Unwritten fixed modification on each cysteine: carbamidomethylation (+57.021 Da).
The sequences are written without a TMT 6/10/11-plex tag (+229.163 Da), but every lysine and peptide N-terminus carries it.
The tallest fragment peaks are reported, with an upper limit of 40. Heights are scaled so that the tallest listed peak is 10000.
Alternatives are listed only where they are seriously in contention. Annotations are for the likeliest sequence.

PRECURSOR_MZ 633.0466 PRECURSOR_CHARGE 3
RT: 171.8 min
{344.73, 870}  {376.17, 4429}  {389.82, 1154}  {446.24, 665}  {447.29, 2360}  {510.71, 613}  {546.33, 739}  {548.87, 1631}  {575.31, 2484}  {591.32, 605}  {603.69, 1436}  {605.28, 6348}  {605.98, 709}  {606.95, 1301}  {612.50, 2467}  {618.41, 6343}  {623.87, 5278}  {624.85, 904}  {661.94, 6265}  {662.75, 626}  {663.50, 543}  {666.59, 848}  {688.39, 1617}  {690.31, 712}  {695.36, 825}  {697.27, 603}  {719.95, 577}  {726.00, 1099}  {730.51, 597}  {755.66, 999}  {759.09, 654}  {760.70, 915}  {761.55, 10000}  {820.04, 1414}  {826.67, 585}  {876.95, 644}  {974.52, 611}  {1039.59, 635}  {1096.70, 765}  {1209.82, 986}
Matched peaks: 376.17 y1, 447.29 y2, 575.31 y3, 688.39 y4, 344.73 y4^2, 1039.59 b7, 1096.70 b8, 548.87 b8^2, 605.28 b9^2, 661.94 b10^2, 726.00 b11^2, 761.55 b12^2, 719.95 y11-18^2
Candidate: NPALWDLGIIQAK
P(correct): 0.99
Lower-ranked matches: -
PTMs: only the fixed ones
Elemental formula: C83[13C]8H147N19[15N]2O22
Theoretical neutral mass: 1896.1239 Da
Protein match: Kinesin-like protein KIF13B (KIF13B, Q9NQT8)
Species: Homo sapiens
Precursor neutral mass: 1896.118 Da

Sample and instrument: Material from Homo sapiens was analysed. Protease for the digest: trypsin. MS instrument: Orbitrap Fusion | fragmentation: CID. The fragment scans are low resolution (about ±0.5 m/z).